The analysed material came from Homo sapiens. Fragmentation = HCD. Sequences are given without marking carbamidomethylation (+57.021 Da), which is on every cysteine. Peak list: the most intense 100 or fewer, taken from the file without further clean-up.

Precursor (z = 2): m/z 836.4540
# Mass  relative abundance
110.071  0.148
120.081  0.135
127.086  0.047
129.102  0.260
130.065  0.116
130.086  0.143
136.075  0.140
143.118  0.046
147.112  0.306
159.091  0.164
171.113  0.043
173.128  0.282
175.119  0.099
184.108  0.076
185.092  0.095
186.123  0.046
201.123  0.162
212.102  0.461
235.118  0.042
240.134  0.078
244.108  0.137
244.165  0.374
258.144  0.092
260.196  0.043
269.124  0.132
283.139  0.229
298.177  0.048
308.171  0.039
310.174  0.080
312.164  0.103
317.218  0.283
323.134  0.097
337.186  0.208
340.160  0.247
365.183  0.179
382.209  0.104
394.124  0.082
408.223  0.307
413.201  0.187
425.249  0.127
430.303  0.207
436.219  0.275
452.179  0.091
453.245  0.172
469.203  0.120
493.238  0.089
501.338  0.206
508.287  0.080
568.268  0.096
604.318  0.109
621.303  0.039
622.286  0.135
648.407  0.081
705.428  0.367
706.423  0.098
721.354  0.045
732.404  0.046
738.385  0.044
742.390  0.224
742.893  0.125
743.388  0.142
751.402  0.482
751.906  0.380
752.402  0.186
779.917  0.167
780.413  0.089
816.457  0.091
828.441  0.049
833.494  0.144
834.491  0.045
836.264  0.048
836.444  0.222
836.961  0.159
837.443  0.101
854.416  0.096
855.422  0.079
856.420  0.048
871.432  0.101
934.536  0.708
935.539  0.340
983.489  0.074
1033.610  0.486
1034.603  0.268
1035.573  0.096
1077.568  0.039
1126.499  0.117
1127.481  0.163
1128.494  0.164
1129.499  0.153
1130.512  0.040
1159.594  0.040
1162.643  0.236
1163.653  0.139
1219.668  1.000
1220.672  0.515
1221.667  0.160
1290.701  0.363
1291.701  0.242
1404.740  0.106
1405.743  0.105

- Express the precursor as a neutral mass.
  1670.893 Da, calculated as (m/z − 1.00728) × 2.

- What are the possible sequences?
  * LGPNAGEVTQGFALGIK (confidence 0.99)

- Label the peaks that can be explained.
  120.081 -> imm F | 129.102 -> y1-H2O | 130.086 -> y1-NH3 | 143.118 -> a2 | 147.112 -> y1 | 171.113 -> b2 | 173.128 -> int. VT-CO | 184.108 -> int. PN-CO | 201.123 -> int. VT | 212.102 -> int. PN | 260.196 -> y2 | 269.124 -> int. GPN | 283.139 -> int. PNA | 317.218 -> y3 | 340.160 -> int. GPNA | 365.183 -> b4-NH3 | 382.209 -> b4 | 425.249 -> a5 | 430.303 -> y4 | 436.219 -> b5-NH3 | 453.245 -> b5 | 469.203 -> int. PNAGE | 493.238 -> b6-NH3 | 501.338 -> y5 | 568.268 -> int. PNAGEV | 621.303 -> b7-H2O | 622.286 -> b7-NH3 | 648.407 -> y6 | 705.428 -> y7 | 721.354 -> b8-NH3 | 738.385 -> b8 | 742.390 -> y15-H2O++ | 742.893 -> y15-H2O++ M+1 | 743.388 -> y15-H2O++ M+2 | 751.402 -> y15++ | 751.906 -> y15++ M+1 | 752.402 -> y15++ M+2 | 779.917 -> y16++ | 780.413 -> y16++ M+1 | 816.457 -> y8-NH3 | 833.494 -> y8 | 834.491 -> y8 M+1 | 934.536 -> y9 | 935.539 -> y9 M+1 | 1033.610 -> y10 | 1162.643 -> y11 | 1163.653 -> y11 M+1 | 1219.668 -> y12 | 1220.672 -> y12 M+1 | 1221.667 -> y12 M+2 | 1290.701 -> y13 | 1291.701 -> y13 M+1 | 1404.740 -> y14 | 1405.743 -> y14 M+1

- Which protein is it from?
  Thioredoxin reductase 2, mitochondrial (TXNRD2, Q9NNW7), residues 466 to 482.